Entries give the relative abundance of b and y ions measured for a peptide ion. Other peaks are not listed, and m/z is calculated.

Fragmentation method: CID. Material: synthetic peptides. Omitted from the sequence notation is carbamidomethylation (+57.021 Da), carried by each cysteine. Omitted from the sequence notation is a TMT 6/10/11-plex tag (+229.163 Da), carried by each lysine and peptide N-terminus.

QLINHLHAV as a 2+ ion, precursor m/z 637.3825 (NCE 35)
[326.182, 2500] "y3"
[358.229, 200] "b1"
[418.253, 1899] "b5++"
[439.266, 300] "y4"
[471.313, 300] "b2"
[474.795, 1999] "b6++"
[543.325, 9999] "b7++"
[576.325, 200] "y5"
[578.843, 5898] "b8++"
[584.397, 600] "b3"
[690.368, 300] "y6"
[698.440, 900] "b4"
[803.452, 100] "y7"
[835.499, 2099] "b5"
[916.536, 200] "y8"
[948.583, 4899] "b6"

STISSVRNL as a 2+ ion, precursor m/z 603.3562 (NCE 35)
[246.145, 200] "y2"
[317.202, 1200] "b1"
[402.246, 400] "y3"
[418.250, 1500] "b2"
[480.787, 9999] "b7++"
[501.314, 400] "y4"
[531.334, 2500] "b3"
[537.809, 3000] "b8++"
[588.346, 1600] "y5"
[618.366, 1700] "b4"
[675.378, 2300] "y6"
[705.398, 2800] "b5"
[788.462, 1500] "y7"
[804.466, 2199] "b6"
[889.510, 2099] "y8"
[960.568, 100] "b7"

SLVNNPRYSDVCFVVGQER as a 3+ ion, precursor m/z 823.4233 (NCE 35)
[317.202, 200] "b1"
[430.286, 300] "b2"
[489.242, 400] "y4"
[505.801, 700] "b7++"
[529.355, 400] "b3"
[588.310, 400] "y5"
[630.849, 200] "b9++"
[643.398, 300] "b4"
[687.378, 500] "y6"
[688.362, 9999] "b10++"
[729.838, 200] "y12++"
[737.896, 600] "b11++"
[757.441, 1100] "b5"
[834.447, 300] "y7"
[856.415, 700] "y14++"
[891.446, 1100] "b13++"
[913.436, 100] "y15++"
[940.980, 1600] "b14++"
[970.458, 500] "y16++"
[990.514, 1200] "b15++"
[994.477, 700] "y8"
[1019.025, 300] "b16++"
[1019.992, 700] "y17++"
[1076.534, 600] "y18++"
[1083.054, 500] "b17++"
[1093.546, 3798] "y9"
[1147.575, 900] "b18++"
[1208.573, 200] "y10"
[1295.605, 300] "y11"
[1458.668, 400] "y12"

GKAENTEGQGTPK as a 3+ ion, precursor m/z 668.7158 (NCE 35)
[237.168, 200] "y2++"
[316.202, 200] "y4++"
[322.728, 200] "b2++"
[358.247, 300] "b3++"
[376.276, 1300] "y1"
[408.742, 400] "y6++"
[422.768, 1999] "b4++"
[473.328, 9999] "y2"
[479.790, 1300] "b5++"
[523.788, 200] "y8++"
[530.314, 1600] "b6++"
[574.376, 1400] "y3"
[580.809, 1600] "y9++"
[594.835, 6201] "b7++"
[623.346, 2800] "b8++"
[631.398, 5000] "y4"
[644.450, 700] "b2"
[645.330, 700] "y10++"
[687.375, 5297] "b9++"
[715.487, 4099] "b3"
[759.456, 700] "y5"
[766.409, 8100] "b11++"
[814.936, 300] "b12++"
[816.478, 3999] "y6"
[844.529, 400] "b4"
[859.478, 300] "y12++"
[945.520, 800] "y7"
[958.572, 400] "b5"
[1046.568, 400] "y8"
[1059.620, 300] "b6"
[1160.611, 600] "y9"
[1188.662, 500] "b7"
[1245.684, 300] "b8"
[1289.653, 100] "y10"
[1360.691, 100] "y11"
[1531.812, 300] "b11"

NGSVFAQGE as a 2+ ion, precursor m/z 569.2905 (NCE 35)
[205.082, 3471] "y2"
[333.140, 3332] "y3"
[344.213, 278] "b1"
[401.235, 139] "b2"
[404.178, 4166] "y4"
[488.267, 833] "b3"
[551.246, 8887] "y5"
[587.335, 9721] "b4"
[650.314, 833] "y6"
[734.403, 9999] "b5"
[737.346, 278] "y7"
[794.368, 278] "y8"
[805.441, 8189] "b6"
[933.499, 9857] "b7"
[990.521, 833] "b8"

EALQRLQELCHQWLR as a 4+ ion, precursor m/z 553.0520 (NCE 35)
[175.119, 600] "y1"
[288.203, 600] "y2"
[301.674, 200] "y4++"
[359.213, 400] "b1"
[370.204, 1300] "y5++"
[414.250, 800] "b5++"
[430.250, 700] "b2"
[450.219, 700] "y6++"
[461.571, 200] "y10+++"
[470.793, 200] "b6++"
[474.282, 5000] "y3"
[506.761, 1999] "y7++"
[513.605, 200] "y11+++"
[534.822, 1200] "b7++"
[536.622, 1400] "b11+++"
[543.334, 900] "b3"
[571.282, 100] "y8++"
[579.309, 7900] "b12+++"
[599.343, 8700] "b8++"
[602.341, 5698] "y4"
[617.665, 800] "y14+++"
[635.311, 500] "y9++"
[641.335, 800] "b13+++"
[655.885, 3798] "b9++"
[671.393, 200] "b4"
[679.030, 400] "b14+++"
[691.854, 900] "y10++"
[735.900, 9999] "b10++"
[739.400, 2099] "y5"
[804.430, 2700] "b11++"
[833.933, 100] "y12++"
[868.459, 200] "b12++"
[899.430, 500] "y6"

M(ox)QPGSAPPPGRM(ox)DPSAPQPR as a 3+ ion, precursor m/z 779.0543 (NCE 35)
[752.405, 9999] "y7"
[759.878, 5556] "y14++"
[792.379, 6664] "b13++"
[817.408, 555] "b6"
[915.949, 1111] "y18++"

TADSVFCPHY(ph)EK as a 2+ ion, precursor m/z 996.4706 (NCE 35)
[331.218, 600] "b1"
[376.276, 1500] "y1"
[402.255, 800] "b2"
[505.318, 1500] "y2"
[517.282, 9999] "b3"
[571.749, 100] "y6++"
[604.314, 2300] "b4"
[622.800, 100] "b9++"
[645.283, 300] "y7++"
[703.382, 3899] "b5"
[738.333, 1100] "y9++"
[744.315, 300] "b10++"
[748.348, 1700] "y3"
[795.847, 200] "y10++"
[808.836, 400] "b11++"
[831.365, 700] "y11++"
[850.451, 5200] "b6"
[885.407, 2199] "y4"
[982.460, 5800] "y5"
[1010.481, 3000] "b7"
[1107.534, 200] "b8"
[1142.490, 2300] "y6"
[1244.593, 1500] "b9"
[1289.559, 3798] "y7"
[1388.627, 700] "y8"
[1475.659, 7402] "y9"
[1487.623, 700] "b10"
[1590.686, 500] "y10"
[1616.665, 900] "b11"
[1661.723, 400] "y11"

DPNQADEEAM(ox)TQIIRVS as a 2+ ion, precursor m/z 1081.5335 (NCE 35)
[345.197, 5698] "b1"
[361.219, 400] "y3"
[442.250, 100] "b2"
[474.303, 400] "y4"
[556.293, 600] "b3"
[587.388, 600] "y5"
[684.351, 1300] "b4"
[715.446, 900] "y6"
[755.389, 1200] "b5"
[803.891, 100] "y14++"
[816.494, 900] "y7"
[860.912, 100] "y15++"
[870.415, 9999] "b6"
[909.439, 600] "y16++"
[963.529, 600] "y8"
[979.478, 1899] "b15++"
[999.458, 2199] "b7"
[1029.012, 2600] "b16++"
[1034.566, 1500] "y9"
[1128.501, 2600] "b8"
[1163.609, 1000] "y10"
[1199.538, 1300] "b9"
[1292.651, 4299] "y11"
[1346.573, 500] "b10"
[1407.678, 700] "y12"
[1447.621, 200] "b11"
[1478.716, 600] "y13"
[1575.679, 300] "b12"
[1606.774, 200] "y14"
[1688.764, 200] "b13"
[1720.817, 100] "y15"
[1801.848, 400] "b14"
[1817.870, 4499] "y16"